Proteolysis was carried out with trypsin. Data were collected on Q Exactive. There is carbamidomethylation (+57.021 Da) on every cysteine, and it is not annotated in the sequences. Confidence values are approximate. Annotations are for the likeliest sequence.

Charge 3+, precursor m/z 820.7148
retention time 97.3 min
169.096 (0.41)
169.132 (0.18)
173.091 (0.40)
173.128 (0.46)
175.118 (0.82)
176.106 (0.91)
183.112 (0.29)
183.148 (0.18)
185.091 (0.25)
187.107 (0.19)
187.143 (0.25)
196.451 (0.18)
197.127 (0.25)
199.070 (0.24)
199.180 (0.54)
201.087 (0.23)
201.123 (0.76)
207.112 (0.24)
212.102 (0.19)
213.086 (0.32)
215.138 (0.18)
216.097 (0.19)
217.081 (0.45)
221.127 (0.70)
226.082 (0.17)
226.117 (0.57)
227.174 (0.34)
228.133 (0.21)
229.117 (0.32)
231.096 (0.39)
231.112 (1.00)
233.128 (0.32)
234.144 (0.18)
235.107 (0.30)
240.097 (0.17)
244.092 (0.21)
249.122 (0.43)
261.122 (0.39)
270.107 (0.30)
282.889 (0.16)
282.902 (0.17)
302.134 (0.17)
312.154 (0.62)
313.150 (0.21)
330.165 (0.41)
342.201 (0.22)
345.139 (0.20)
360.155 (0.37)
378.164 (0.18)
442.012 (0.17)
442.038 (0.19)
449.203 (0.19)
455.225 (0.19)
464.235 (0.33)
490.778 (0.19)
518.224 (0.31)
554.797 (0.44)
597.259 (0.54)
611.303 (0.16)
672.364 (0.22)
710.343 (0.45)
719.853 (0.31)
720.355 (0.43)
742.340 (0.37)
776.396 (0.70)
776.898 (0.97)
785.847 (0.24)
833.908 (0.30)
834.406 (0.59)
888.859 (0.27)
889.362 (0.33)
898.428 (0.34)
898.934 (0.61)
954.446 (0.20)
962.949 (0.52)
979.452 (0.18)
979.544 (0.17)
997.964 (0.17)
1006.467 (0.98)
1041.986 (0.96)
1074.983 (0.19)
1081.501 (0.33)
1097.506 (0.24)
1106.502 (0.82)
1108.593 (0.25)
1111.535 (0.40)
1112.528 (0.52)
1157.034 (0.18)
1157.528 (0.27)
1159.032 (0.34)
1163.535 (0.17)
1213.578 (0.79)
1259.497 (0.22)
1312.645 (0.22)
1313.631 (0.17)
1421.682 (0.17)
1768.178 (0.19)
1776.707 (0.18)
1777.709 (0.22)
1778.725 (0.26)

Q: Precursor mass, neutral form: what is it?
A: Neutral mass: 2459.123 Da; formula: (m/z − 1.00728) × 3.

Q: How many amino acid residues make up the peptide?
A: 20 residues in total.

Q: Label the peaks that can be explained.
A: y1 at 175.118 | y7 at 979.544 | y8 at 1108.593 | y8^2 at 554.797 | y11^2 at 719.853 | y12^2 at 776.396 | y13^2 at 833.908 | y14^2 at 898.428 | y15^2 at 962.949 | y16^2 at 1006.467 | y17^2 at 1041.986 | y18^2 at 1106.502 | y19^2 at 1157.034 | b2 at 249.122 | b3 at 378.164 | b4 at 449.203 | y11-NH3 at 1421.682 | y15-NH3^2 at 954.446 | y16-NH3^2 at 997.964 | y18-H2O^2 at 1097.506 | b2-H2O at 231.112 | b3-H2O at 360.155 | b5-H2O at 518.224 | a2 at 221.127 | internal TEA at 302.134 | y11^2 isotope at 720.355 | y12^2 isotope at 776.898 | y13^2 isotope at 834.406 | y14^2 isotope at 898.934 | y19^2 isotope at 1157.528

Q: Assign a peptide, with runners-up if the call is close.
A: FTEASEEDISQDEPYLQFRR
Certainty: 99%

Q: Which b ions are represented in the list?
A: b2, b3 and b4.